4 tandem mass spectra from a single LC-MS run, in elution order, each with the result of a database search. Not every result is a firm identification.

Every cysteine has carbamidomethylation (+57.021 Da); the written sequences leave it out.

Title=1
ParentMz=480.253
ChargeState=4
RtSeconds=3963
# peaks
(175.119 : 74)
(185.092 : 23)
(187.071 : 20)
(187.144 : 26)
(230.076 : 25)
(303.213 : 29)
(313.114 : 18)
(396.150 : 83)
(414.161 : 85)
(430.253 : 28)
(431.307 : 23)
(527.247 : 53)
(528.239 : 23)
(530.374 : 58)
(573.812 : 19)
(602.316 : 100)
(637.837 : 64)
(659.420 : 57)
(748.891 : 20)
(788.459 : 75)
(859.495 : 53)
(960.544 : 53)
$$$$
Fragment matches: none made
Best candidate: no peptide assigned

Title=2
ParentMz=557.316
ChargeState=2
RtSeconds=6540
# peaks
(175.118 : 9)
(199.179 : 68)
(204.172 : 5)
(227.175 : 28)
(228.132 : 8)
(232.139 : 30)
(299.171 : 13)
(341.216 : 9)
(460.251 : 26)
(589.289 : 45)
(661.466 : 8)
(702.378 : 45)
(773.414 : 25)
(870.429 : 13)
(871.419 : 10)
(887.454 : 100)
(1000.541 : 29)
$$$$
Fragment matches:
175.118 y1
199.179 a2
227.175 b2
228.132 int. LN
232.139 y2
299.171 int. LNA
341.216 b3
460.251 y4
589.289 y5
702.378 y6
773.414 y7
870.429 y8-NH3
887.454 y8
1000.541 y9
Best candidate: ILNALEVEGR, probability 0.99

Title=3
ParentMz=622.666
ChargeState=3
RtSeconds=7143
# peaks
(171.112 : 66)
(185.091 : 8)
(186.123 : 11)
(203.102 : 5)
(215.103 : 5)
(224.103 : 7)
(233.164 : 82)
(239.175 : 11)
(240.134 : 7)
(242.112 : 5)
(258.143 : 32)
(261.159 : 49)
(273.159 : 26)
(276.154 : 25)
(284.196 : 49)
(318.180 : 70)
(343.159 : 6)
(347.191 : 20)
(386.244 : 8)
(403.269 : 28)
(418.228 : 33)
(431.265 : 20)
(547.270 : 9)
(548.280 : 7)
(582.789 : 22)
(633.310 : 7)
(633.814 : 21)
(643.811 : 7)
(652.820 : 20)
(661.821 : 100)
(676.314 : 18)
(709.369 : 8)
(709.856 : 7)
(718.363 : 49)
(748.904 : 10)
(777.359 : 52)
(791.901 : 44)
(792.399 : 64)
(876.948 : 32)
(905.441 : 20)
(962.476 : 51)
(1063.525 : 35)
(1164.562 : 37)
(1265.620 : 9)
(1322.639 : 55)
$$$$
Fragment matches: none made
Best candidate: no reliable match

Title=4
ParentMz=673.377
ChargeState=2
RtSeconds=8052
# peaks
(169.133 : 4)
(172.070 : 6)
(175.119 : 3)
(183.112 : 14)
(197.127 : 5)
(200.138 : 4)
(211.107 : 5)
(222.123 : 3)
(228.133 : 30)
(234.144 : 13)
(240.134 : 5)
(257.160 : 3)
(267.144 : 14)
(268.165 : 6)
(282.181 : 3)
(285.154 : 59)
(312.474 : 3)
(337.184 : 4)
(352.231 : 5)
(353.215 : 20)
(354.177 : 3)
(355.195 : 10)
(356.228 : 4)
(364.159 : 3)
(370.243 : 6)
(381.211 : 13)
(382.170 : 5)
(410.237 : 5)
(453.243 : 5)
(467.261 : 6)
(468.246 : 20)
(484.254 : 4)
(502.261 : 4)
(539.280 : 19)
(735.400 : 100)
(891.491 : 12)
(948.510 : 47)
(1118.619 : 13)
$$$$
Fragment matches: none made
Best candidate: unassigned

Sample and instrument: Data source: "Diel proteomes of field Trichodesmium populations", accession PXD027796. Field populations of the nitrogen-fixing cyanobacterium Trichodesmium were sampled over a diel cycle in the subtropical Atlantic to follow day-night oscillations of the proteome. Colonies were collected in biological triplicate at several time points, and the study asks how photosynthesis and nitrogen fixation can occur together during the day. Hand-picked colonies rinsed in filtered seawater, collected on 0.2 µm filters and flash frozen; SDS protein extraction, tube-gel trypsin digestion; 4 h C18 nanoLC gradient on a Q Exactive HF, MS1 m/z 380-1280, data-dependent acquisition. Conditions of this sample: organism: Trichodesmium; material: colonies of mixed morphology; setting: open ocean surface, subtropical Atlantic; extract: SDS protein extract, tryptic digest. Protease for the digest: trypsin. Data acquired on Q Exactive HF.